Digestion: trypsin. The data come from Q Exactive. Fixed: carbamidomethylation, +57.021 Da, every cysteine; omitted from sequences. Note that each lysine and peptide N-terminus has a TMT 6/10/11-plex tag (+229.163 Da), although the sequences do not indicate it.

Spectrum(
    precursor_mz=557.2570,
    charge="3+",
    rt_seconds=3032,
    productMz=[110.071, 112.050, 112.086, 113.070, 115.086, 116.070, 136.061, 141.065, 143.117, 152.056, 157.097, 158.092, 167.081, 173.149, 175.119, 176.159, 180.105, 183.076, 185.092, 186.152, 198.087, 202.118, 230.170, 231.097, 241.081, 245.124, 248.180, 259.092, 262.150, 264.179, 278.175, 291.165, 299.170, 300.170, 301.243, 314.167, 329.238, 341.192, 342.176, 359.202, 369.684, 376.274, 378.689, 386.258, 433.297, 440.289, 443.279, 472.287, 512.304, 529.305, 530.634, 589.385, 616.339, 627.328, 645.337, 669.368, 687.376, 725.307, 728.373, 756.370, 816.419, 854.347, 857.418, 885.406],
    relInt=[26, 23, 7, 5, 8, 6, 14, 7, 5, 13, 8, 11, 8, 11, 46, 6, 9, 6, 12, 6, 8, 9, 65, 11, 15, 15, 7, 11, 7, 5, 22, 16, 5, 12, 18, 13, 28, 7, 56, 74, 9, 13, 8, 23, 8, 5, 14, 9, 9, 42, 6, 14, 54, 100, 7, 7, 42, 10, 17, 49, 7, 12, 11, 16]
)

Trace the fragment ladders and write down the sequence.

Converting the precursor at m/z 557.2570 (3+) to neutral mass gives 1668.749 Da.

y series (read from the C-terminus; start 19.018, water plus a proton):
y1 175.119: +156.101 = R
y2 262.150: +87.031 = S
y3 359.202: +97.052 = P
y4 472.287: +113.085 = L/I
y5 529.305: +57.018 = G
y6 616.339: +87.034 = S
y7 687.376: +71.037 = A
y8 816.419: +129.043 = E
Remainder from the last y ion to MH+: 853.34 = a gap, left open

b series (read from the N-terminus; start 1.007, a proton):
b1 329.238: +328.231 = V with the terminal +229.16
b2 386.258: +57.020 = G
b3 443.279: +57.021 = G
b? 725.307: +282.028 = a gap, left open
b? 854.347: +129.040 = E

From these steps alone: VGG[282.028 Da]EEASGLPSR. Leu and Ile weigh the same, so both are written L.

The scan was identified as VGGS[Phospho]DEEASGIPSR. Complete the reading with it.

282.028 Da is S[Phospho]D, whose residues add up to 282.025.
Peptide mass: 1668.756 Da (calculated).

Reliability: 0.99
Annotated peaks:
175.119	y1 +R
262.150	y2 +S
359.202	y3 +P
180.105	y3²⁺
472.287	y4 +I
529.305	y5 +G
616.339	y6 +S
687.376	y7 +A
816.419	y8 +E
329.238	b1 +V
386.258	b2 +G
443.279	b3 +G
725.307	b5 +S[Phospho]D
854.347	b6 +E
158.092	y1-NH3
245.124	y2-NH3
341.192	y3-H2O
342.176	y3-NH3
669.368	y7-H2O
512.304	b4-H3PO4
627.328	b5-H3PO4
756.370	b6-H3PO4
885.406	b7-H3PO4
301.243	a1
157.097	int(PS-CO)
167.081	int(PS-H2O)
185.092	int(PS)
231.097	int(EE-CO)
241.081	int(EE-H2O)
259.092	int(EE)
112.086	Imm-R-NH3
230.170	whole tag